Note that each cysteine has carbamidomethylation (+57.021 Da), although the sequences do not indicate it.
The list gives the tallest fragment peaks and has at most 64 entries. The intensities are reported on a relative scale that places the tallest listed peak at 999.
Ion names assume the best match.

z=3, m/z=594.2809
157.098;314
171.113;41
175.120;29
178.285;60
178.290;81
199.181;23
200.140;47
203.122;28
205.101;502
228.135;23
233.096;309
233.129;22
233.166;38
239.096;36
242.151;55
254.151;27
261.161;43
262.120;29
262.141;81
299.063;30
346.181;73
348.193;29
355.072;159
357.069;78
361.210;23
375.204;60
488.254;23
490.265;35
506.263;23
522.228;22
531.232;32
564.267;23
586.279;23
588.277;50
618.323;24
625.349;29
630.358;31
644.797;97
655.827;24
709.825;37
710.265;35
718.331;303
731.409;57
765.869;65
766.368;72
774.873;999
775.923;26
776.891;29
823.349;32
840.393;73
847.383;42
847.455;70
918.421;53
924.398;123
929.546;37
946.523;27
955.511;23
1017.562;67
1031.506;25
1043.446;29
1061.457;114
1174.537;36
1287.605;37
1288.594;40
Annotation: 262.141 [y2], 710.265 [y5], 823.349 [y6], 924.398 [y7], 1061.457 [y8], 531.232 [y8++], 1174.537 [y9], 1288.594 [y10], 644.797 [y10++], 718.331 [y11++], 774.873 [y12++], 840.393 [y13++], 233.096 [b2], 346.181 [b3], 1043.446 [y8-H2O], 522.228 [y8-H2O++], 765.869 [y12-H2O++], 205.101 [a2], 588.277 [prec-H2O+++], 200.140 [int. NI-CO], 228.135 [int. NI], 233.166 [int. LF-CO], 261.161 [int. LF], 262.120 [int. FN], 375.204 [int. LFN], 766.368 [y12-H2O++ isotope]
Sequence: TMLFNIHTLDW(+31.99)DDK (85%)
Formula: C79H117N19O26S | Monoisotopic mass: 1779.8138 Da | Mass error: +4.0 ppm | Bond coverage: 10 of 13 | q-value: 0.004 | From protein: Glycerol kinase (glpK, P0A6F4) | Protein positions: 190-203 | Species: Escherichia coli | Measured neutral mass: 1779.821 Da

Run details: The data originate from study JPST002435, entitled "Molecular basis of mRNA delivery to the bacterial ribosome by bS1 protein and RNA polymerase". This one is from Escherichia coli. Sample conditions: fraction: peptide SEC fraction 11. Enzyme used for proteolysis: trypsin. Fragmentation was carried out by HCD, with Orbitrap Fusion Lumos as the instrument.